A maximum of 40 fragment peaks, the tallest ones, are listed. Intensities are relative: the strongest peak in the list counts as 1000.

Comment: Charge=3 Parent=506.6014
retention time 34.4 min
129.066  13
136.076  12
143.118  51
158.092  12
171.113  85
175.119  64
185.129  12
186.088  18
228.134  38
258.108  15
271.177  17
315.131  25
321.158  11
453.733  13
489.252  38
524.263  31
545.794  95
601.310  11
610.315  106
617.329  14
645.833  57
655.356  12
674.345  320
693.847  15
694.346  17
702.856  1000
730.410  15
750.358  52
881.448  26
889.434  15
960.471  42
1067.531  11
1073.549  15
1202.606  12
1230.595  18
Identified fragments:
175.12: y1 +R
524.26: y3 +WY
750.36: y5 +PE
453.73: y6²⁺ +R
489.25: y7²⁺ +A
545.79: y8²⁺ +I
610.32: y9²⁺ +E
645.83: y10²⁺ +A
674.35: y11²⁺ +G
702.86: y12²⁺ +G
171.11: b2 +LG
228.13: b3 +G
158.09: y1-NH3
321.16: y2-NH3
889.43: y6-NH3
960.47: y7-NH3
1073.55: y8-NH3
1202.61: y9-NH3
601.31: y9-H2O²⁺
693.85: y12-H2O²⁺
694.35: y12-NH3²⁺
143.12: a2
129.07: internal GA
185.13: internal IA
186.09: internal GGA
258.11: internal GAE
315.13: internal GGAE
136.08: Y immonium
Top hit: LGGAEIARPEWYR
Certainty: almost certain
Runners-up: nothing close
Mods: none; Chemical formula: C69H104N20O19; Calculated mass: 1516.7787 Da; Error: +2.4 ppm; Matched intensity: 95%; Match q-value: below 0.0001; Protein: Small ribosomal subunit protein uS3 (rpsC, Q7MYF7); Position in protein: 157-169; Protein's organism: Photorhabdus laumondii; Order not shown by the fragments: P9-E10, W11-Y12

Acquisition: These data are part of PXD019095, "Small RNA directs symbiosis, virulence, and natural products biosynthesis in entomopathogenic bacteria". Organism of origin: Photorhabdus laumondii. Proteins were cut into peptides with trypsin. The experiment used Q Exactive as its mass spectrometer.